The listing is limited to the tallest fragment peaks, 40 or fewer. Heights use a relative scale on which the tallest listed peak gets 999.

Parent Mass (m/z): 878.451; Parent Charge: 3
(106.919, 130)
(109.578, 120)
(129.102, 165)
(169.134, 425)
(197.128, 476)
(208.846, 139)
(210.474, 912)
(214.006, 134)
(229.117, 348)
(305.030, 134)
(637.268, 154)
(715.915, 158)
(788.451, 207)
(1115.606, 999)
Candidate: LDVSTPEVYTEQGVPVMADGTAIIK
Conf.: 0.60
Other possibilities: none close
Peak identities:
- 1115.61: y11
- 229.12: b2
- 788.45: y8
- 129.10: y1-H2O

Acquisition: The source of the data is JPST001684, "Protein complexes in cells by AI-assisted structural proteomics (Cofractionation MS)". The sample derives from Bacillus subtilis subsp. subtilis str. 168. Conditions of this sample: strain: 168. Enzymatic digestion was performed using trypsin. Instrument: Q Exactive.